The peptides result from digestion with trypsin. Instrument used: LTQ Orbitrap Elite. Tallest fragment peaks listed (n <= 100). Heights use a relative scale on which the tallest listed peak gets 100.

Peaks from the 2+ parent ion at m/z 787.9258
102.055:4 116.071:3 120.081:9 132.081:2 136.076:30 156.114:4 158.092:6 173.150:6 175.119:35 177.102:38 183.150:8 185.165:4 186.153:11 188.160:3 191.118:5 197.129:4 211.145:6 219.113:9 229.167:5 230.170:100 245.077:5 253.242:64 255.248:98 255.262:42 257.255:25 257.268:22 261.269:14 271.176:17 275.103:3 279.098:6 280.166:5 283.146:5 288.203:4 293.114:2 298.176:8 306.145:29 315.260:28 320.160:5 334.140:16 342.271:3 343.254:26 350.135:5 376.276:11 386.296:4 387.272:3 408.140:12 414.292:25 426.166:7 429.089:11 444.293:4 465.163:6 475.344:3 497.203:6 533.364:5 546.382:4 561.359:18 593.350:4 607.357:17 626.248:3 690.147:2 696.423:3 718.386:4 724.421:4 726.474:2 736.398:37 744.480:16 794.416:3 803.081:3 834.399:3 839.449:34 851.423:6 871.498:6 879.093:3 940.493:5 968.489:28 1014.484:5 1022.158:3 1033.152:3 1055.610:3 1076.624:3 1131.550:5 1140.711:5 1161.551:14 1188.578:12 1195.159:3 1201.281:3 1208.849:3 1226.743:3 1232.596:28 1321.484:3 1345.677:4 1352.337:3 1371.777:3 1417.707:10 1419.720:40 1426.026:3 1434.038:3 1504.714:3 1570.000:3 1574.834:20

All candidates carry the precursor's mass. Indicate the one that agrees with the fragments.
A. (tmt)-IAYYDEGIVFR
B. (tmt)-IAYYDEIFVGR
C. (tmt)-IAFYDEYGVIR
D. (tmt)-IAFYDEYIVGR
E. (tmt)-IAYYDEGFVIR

Select C ((tmt)-IAFYDEYGVIR). Looking at matched b and y ions, we get 5 for A, 5 for B, 18 for C, 15 for D and 8 for E.

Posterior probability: 99%
Peak identities:
102.06  immonium E
120.08  immonium F
136.08  immonium Y
158.09  y1-NH3
175.12  y1
230.17  intact tag
271.18  y2-NH3
288.20  y2
315.26  a1
320.16  internal YGV
343.25  b1
350.14  internal EYG
386.30  a2
387.27  y3
408.14  internal YDE
414.29  b2
426.17  internal FYD
444.29  y4
465.16  internal DEYG
497.20  internal AFYD
533.36  a3
561.36  b3
607.36  y5
696.42  a4
718.39  y6-H2O
724.42  b4
736.40  y6
834.40  y7-NH3
839.45  b5
851.42  y7
940.49  a6
968.49  b6
1014.48  y8
1131.55  b7
1161.55  y9
1188.58  b8
1232.60  y10
1574.83  precursor